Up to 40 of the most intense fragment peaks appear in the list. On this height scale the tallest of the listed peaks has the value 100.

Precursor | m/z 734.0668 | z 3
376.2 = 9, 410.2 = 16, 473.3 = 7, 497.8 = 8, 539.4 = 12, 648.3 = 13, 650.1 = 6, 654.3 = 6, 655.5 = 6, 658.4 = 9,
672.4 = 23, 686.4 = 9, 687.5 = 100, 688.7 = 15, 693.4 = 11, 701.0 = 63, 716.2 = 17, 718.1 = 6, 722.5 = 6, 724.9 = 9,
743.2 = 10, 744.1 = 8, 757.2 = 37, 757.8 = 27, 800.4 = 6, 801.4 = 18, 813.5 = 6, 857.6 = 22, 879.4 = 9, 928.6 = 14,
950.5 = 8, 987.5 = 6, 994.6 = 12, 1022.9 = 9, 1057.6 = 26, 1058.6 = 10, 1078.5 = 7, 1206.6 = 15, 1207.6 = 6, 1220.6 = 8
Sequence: (+229.16)-DGGYAWAQQHGLPLTK(+229.16)
ID confidence: 99%
Elemental formula: C95[13C]8H156N24[15N]2O27
Precursor error: -2.6 ppm
Bond coverage: 10 of 15
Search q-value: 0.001
Residues whose order the peaks leave open: G2-A5, P13-T15
Peak assignments:
| m/z | ion |
|---|---|
| 376.2 | y(1) |
| 687.5 | y(4) |
| 800.4 | y(5) |
| 857.6 | y(6) |
| 994.6 | y(7) |
| 497.8 | y(7)^2 |
| 928.6 | y(15)^2 |
| 693.4 | b(5) |
| 879.4 | b(6) |
| 950.5 | b(7) |
| 1078.5 | b(8) |
| 1206.6 | b(9) |
| 672.4 | b(10)^2 |
| 701.0 | b(11)^2 |
| 757.2 | b(12)^2 |
| 688.7 | y(4) iso1 |
| 1207.6 | b(9) iso1 |

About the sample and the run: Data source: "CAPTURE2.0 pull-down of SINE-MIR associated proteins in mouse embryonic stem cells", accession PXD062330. Material from Mus musculus was analysed. The sample was digested using trypsin. MS instrument: Orbitrap Eclipse | fragmentation: CID. Fragment tolerance: 0.5 m/z.